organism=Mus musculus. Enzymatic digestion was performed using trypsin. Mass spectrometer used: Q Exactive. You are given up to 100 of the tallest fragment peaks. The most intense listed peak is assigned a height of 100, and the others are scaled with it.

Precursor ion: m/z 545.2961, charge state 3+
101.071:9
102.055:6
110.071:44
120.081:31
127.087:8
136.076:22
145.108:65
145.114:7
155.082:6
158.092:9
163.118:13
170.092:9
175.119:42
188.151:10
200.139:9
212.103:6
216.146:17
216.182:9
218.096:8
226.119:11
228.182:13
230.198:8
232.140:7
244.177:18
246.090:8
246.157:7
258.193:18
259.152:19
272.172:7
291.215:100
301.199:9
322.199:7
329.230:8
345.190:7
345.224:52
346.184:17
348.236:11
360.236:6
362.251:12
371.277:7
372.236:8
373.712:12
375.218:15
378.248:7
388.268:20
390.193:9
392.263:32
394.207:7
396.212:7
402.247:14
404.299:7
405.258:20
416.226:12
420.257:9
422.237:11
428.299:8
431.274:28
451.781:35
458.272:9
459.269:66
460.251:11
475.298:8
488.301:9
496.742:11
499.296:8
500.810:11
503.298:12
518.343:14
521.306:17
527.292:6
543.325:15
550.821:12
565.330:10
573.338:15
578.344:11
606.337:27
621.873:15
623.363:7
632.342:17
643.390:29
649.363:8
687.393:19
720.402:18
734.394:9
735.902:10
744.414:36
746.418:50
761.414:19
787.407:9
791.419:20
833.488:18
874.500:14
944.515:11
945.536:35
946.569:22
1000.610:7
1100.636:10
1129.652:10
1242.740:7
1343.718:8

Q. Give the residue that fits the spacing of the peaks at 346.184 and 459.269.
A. A difference of 113.085 is observed; it matches leucine or isoleucine (L/I), residue mass 113.084.

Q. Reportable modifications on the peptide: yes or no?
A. Affirmative: an iTRAQ 4-plex tag on the N-terminus and an iTRAQ 4-plex tag on K12.

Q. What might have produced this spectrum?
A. [+144.1021]-SNLFQGPPQETK[+144.1021], confident, 99%

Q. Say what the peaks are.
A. y1 = 291.22 | b3 = 459.27 | intact tag = 145.11 | y5 = 746.42 | y2 = 392.26 | imm. F = 120.08 | a3 = 431.27 | b4 = 606.34 | b6 = 791.42 | y3 = 521.31 | y4-NH3 = 632.34 | b2 = 346.18 | y5^2 = 373.71 | y3-H2O = 503.30 | a4 = 578.34 | y6^2 = 422.24 | b5 = 734.39 | imm. Q = 101.07 | y4 = 649.36 | b1 = 232.14 | imm. E = 102.06

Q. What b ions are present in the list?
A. b1, b2, b3, b4, b5 and b6.

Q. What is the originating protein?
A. Ciliary microtubule inner protein 4 (Cimip4, Q9D9J2), residues 195 to 206.

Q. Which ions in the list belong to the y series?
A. y1, y2, y3, y4, y5 and y6.

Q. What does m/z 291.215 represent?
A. The peak at m/z 291.215 comes from y1, that is, the last residue (K), charge 1+.